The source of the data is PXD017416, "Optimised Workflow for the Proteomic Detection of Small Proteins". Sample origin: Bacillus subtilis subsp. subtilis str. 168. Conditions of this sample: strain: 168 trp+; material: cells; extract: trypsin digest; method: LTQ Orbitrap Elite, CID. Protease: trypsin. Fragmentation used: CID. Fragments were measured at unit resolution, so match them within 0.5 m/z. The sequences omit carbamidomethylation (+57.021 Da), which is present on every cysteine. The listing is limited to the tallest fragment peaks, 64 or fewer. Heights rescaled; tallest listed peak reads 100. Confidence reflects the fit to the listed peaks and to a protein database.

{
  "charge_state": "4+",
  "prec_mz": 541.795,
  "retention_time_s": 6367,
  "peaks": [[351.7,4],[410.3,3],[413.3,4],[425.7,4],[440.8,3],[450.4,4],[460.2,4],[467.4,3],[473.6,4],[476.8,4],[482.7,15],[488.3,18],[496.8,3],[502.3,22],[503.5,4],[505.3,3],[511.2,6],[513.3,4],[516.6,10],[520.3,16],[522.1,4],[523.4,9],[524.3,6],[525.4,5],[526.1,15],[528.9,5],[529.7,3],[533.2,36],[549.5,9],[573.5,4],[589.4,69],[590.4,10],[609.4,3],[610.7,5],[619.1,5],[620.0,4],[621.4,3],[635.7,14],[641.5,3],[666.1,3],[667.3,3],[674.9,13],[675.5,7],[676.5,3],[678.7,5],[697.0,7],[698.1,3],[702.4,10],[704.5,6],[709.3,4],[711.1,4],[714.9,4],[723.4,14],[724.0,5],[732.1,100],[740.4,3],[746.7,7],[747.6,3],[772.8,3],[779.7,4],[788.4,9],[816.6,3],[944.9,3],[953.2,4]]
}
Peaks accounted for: y(4)+ = 502.3, y(5)+ = 589.4, y(6)+ = 702.4, y(7)+ = 816.6, b(5)+ = 621.4, b(11)++ = 674.9, b(12)++ = 732.1, b(12)+++ = 488.3, b(13)++ = 788.4, b(13)+++ = 526.1, b(12)-NH3++ or b(12)-H2O++ = 723.4, y(4)+ isotope = 503.5, y(5)+ isotope = 590.4
What it could be:
- LEHIQLDKELENLSNQLK 99%
Modifications: none | Intensity explained: 50% | Bonds covered: 5 of 17 | Protein: Septation ring formation regulator EzrA (ezrA, O34894) | Residues: 247-264 | Observed mass: 2163.151 Da